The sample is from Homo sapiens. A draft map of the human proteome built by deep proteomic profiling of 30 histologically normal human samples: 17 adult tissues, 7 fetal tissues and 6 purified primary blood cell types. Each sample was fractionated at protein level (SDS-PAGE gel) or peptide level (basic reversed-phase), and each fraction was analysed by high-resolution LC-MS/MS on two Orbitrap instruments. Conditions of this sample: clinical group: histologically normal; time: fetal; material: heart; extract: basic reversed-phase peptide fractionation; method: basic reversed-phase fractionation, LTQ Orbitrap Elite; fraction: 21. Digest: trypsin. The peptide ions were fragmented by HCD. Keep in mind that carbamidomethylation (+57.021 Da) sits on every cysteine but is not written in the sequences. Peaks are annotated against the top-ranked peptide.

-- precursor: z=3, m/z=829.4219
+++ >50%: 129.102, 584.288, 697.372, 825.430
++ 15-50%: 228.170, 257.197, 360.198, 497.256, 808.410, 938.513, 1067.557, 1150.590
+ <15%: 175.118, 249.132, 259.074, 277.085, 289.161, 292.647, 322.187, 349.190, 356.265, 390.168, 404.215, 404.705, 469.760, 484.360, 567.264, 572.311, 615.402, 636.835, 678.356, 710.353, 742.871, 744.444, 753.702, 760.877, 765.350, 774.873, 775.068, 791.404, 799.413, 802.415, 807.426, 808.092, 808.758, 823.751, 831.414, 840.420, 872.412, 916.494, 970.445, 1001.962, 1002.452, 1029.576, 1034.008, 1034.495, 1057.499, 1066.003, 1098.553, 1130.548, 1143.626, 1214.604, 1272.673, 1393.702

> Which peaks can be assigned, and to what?
175.118 → y1
228.170 → b2
249.132 → y4(2+)
257.197 → int KK
259.074 → int EM(ox)-18
277.085 → int EM(ox)
289.161 → y2
292.647 → y5(2+)
349.190 → y6(2+)
356.265 → b3
360.198 → y3
390.168 → int M(ox)EI
404.215 → y7-18(2+)
404.705 → y7-17(2+)
469.760 → y8(2+)
484.360 → b4
497.256 → y4
567.264 → y5-17
572.311 → b10(2+)
584.288 → y5
615.402 → b5
636.835 → b11(2+)
697.372 → y6
710.353 → b12(2+)
744.444 → b6
753.702 → y19(3+)
774.873 → b13(2+)
807.426 → y7-18
808.092 → parent-64(3+)
808.410 → y7-17
823.751 → parent-17(3+)
825.430 → y7
831.414 → b14(2+)
916.494 → b8
938.513 → y8
1029.576 → b9
1066.003 → y18(2+)
1067.557 → y9
1143.626 → b10
1150.590 → y10-64
1214.604 → y10
1272.673 → b11

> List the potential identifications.
VKKKMEGDLNEM(ox)EIQLSHANR
Posterior probability: 98%